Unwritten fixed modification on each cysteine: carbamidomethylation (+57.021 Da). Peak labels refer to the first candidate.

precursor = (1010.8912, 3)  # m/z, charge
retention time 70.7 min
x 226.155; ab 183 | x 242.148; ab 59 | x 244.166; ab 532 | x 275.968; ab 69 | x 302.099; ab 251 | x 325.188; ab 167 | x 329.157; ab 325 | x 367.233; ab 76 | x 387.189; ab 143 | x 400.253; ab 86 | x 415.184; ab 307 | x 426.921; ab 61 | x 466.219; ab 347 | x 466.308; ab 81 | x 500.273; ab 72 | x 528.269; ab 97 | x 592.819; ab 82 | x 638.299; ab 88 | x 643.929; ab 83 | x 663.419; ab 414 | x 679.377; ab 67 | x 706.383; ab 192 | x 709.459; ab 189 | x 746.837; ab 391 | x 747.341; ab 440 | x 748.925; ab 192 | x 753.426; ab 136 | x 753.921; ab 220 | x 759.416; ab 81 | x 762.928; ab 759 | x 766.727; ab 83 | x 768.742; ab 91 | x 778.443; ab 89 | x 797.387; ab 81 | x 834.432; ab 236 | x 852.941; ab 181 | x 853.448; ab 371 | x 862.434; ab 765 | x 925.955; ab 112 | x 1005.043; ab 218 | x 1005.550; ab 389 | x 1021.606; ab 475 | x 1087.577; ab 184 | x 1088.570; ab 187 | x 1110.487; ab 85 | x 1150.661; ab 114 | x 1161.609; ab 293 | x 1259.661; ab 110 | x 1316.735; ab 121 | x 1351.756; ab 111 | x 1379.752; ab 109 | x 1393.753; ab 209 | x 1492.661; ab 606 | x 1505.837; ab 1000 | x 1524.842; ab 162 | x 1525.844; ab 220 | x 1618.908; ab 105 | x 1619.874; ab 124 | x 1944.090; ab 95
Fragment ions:
y2-H2O 226.155
internal QI 242.148
y2 244.166
internal PVQ 325.188
b3 329.157
internal PVLG 367.233
y4 400.253
b4 466.219
b10++ 592.819
internal PKPVQI 663.419
b12++ 706.383
y7 709.459
y15++ 753.426
b13-H2O++ 753.921
b13++ 762.928
a7 834.432
b7 862.434
b18++ 1005.043
b18++ 13C 1005.550
y10 1021.606
b9 1087.577
b20-NH3++ 1088.570
b26++ 1393.753
y15 1505.837
b13 1524.842
b13 13C 1525.844
y16 1618.908
Sequences that fit:
  RGDHPWIPKPVQIPATSQPSQPVLGVPK picked at isotope +1	0.90
Modified residues: none
Monoisotopic mass: 3028.6611 Da
Intensity explained: 60%
Protein match: Microtubule-associated protein 6 (Map6, Q7TSJ2)
Position in protein: 166-193
Neutral mass: 3029.652 Da (M+1 peak)

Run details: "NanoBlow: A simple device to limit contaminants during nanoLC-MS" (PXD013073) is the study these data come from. Sampled organism(s): Mus musculus. Sample details: material: brain tryptic digest; dose: 100 ng peptide injected. Proteolysis: trypsin. Fragmentation: HCD; instrument: Q Exactive.